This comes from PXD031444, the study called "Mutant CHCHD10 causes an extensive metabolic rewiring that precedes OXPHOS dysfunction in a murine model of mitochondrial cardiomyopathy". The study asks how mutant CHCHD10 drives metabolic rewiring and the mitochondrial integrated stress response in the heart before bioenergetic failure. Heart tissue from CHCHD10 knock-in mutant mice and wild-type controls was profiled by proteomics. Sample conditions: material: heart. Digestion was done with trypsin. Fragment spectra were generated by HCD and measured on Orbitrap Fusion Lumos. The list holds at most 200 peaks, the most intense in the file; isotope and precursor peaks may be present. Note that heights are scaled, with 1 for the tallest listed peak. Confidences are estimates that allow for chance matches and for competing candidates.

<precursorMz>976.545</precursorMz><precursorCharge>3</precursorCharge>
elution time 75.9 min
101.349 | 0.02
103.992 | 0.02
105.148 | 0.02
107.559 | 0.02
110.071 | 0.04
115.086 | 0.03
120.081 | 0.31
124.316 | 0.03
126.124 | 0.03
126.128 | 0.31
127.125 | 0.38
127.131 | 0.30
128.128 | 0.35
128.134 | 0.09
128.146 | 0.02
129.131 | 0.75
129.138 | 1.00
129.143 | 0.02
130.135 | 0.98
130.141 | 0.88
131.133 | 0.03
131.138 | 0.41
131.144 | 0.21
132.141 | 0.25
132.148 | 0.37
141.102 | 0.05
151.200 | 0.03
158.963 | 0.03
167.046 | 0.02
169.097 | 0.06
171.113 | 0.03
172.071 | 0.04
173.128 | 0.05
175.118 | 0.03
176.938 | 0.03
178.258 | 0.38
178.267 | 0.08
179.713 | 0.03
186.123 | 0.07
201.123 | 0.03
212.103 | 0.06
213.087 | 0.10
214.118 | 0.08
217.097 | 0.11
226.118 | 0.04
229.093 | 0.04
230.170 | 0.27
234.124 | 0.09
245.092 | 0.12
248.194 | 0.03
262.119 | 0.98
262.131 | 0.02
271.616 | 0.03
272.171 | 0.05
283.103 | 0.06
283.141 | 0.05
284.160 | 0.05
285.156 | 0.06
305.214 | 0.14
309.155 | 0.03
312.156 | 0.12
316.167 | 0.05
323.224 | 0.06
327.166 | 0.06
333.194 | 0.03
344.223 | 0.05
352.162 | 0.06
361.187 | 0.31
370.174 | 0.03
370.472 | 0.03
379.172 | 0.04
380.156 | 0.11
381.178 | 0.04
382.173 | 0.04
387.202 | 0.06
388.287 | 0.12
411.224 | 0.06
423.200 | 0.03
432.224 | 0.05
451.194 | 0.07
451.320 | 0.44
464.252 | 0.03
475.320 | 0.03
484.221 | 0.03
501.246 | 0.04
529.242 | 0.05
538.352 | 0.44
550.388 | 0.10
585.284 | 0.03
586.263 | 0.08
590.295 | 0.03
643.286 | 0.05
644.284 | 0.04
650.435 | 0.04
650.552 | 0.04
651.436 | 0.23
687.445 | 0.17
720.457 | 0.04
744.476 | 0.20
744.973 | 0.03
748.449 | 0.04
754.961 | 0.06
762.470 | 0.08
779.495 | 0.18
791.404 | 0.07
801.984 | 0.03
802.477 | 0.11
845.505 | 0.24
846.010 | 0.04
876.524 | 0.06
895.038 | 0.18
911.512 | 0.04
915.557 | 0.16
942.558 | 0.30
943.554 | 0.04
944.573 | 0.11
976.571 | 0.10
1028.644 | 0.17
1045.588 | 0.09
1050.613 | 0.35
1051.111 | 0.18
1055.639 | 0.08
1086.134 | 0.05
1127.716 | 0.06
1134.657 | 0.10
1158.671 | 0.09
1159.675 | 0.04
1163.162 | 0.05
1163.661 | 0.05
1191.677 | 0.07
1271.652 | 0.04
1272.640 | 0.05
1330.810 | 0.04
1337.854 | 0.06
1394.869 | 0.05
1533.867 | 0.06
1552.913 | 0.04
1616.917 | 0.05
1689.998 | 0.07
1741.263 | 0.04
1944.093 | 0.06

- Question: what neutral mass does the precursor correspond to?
  With 1.00728 as the proton mass, (m/z − 1.00728) × 3 = 2926.613 Da.

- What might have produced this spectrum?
  * FNVANGGPAPDVVSDK[TMTpro]IYQISK[TMTpro] (0.99)

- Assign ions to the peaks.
  451.320 y1 +K[TMTpro], 538.352 y2 +S, 651.436 y3 +I, 779.495 y4 +Q, 942.558 y5 +Y, 1055.639 y6 +I, 744.476 y7(2+) +K[TMTpro], 801.984 y8(2+) +D, 1689.998 y9 +S, 845.505 y9(2+), 895.038 y10(2+) +V, 944.573 y11(2+) +V, 1050.613 y13(2+) +PD, 1086.134 y14(2+) +A, 1134.657 y15(2+) +P, 1163.162 y16(2+) +G, 1191.677 y17(2+) +G, 262.119 b2 +FN, 361.187 b3 +V, 432.224 b4 +A, 762.470 y4-NH3, 245.092 b2-NH3, 529.242 b5-NH3, 586.263 b6-NH3, 643.286 b7-NH3, 234.124 a2, 333.194 a3, 141.102 int(PA-CO), 169.097 int(PA), 171.113 int(VA), 172.071 int(NG), 173.128 int(IS-CO), 186.123 int(NV-CO), 201.123 int(IS), 212.103 int(GGP), 213.087 int(PD), 214.118 int(NV), 226.118 int(GPA), 229.093 int(NGG), 283.141 int(GGPA), 285.156 int(NVA), 312.156 int(PDV), 381.178 int(PAPD), 411.224 int(PDVV), 748.449 int(SDK[TMTpro]I), 120.081 imm. F, 305.214 tag ion, 126.124 reporter, 126.128 reporter, 127.125 reporter, 127.131 reporter, 128.128 reporter, 128.134 reporter, 129.131 reporter, 129.138 reporter, 129.143 reporter, 130.135 reporter, 130.141 reporter, 131.133 reporter, 131.138 reporter, 131.144 reporter, 132.141 reporter, 132.148 reporter, 644.284 b7-NH3+i, 744.973 y7(2+)+i, 846.010 y9(2+)+i, 943.554 y5+i, 1051.111 y13(2+)+i, 1163.661 y16(2+)+i

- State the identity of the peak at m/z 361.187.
  The peak at m/z 361.187 is the ion b3, which here means the first 3 residues (FNV), charge 1+.

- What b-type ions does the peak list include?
  b2, b3 and b4.

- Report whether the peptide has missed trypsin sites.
  1 skipped, after K16.